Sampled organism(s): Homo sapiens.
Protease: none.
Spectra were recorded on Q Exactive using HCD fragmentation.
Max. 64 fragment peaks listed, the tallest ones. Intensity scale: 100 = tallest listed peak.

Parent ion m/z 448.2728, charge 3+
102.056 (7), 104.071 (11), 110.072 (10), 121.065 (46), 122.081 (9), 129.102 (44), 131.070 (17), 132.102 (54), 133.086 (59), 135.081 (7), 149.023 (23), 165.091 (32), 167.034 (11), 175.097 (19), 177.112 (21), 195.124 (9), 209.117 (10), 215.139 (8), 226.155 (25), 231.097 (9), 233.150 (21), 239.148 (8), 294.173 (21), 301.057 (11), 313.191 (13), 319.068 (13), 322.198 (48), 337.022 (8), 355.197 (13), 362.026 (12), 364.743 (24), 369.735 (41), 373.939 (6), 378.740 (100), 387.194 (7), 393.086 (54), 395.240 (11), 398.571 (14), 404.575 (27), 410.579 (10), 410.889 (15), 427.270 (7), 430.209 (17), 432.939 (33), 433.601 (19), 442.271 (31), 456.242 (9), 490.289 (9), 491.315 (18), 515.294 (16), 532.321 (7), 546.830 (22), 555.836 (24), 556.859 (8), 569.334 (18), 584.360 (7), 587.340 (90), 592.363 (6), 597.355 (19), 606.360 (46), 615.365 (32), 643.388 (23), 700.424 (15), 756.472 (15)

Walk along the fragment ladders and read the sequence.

Neutral precursor mass: 1341.797 Da, from m/z 448.2728 at charge 3+.

Take water plus a proton (19.018) as the start and read the y series from the C-terminus:
y1 132.102: +113.084 = L/I
y2 233.150: +101.048 = T
y4 490.289: +257.139 = a gap that may be E + K, or R + T (this step gives no order)
y5 587.340: +97.051 = P
y6 700.424: +113.084 = L/I
From the last y ion to the whole peptide (MH+): 642.38 = a stretch that the mass alone does not identify

From a start of one proton (1.007), the b ions read from the N-terminal end:
b2 231.097: +230.090 = a gap that may be E + T, or M + V (this step gives no order)
b3 387.194: +156.097 = R
b4 515.294: +128.100 = K
b5 643.388: +128.094 = K
b6 756.472: +113.084 = L/I

Partial sequence: [230.090]RKKLP[257.139]TL. Leu and Ile weigh the same, so both are written L.

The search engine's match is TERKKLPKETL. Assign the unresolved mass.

TE accounts for the 230.090 gap (calc. 230.090).
KE accounts for the 257.139 gap (calc. 257.138).
Total: 1341.798 Da calculated, 1341.797 Da from the precursor.

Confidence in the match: very high
What each peak is: 102.06 -> Imm-E, 132.10 -> y1, 215.14 -> y2-H2O, 226.16 -> internal PK, 231.10 -> b2, 233.15 -> y2, 294.17 -> y5²⁺, 313.19 -> b5-H2O²⁺, 322.20 -> b5²⁺, 355.20 -> internal PKE, 369.74 -> b6-H2O²⁺, 378.74 -> b6²⁺, 387.19 -> b3, 427.27 -> b7²⁺, 442.27 -> p-H2O³⁺, 456.24 -> internal PKET, 490.29 -> y4, 491.32 -> b8²⁺, 515.29 -> b4, 546.83 -> b9-H2O²⁺, 555.84 -> b9²⁺, 556.86 -> y9²⁺, 569.33 -> y5-H2O, 587.34 -> y5, 597.36 -> b10-H2O²⁺, 606.36 -> b10²⁺, 643.39 -> b5, 700.42 -> y6, 756.47 -> b6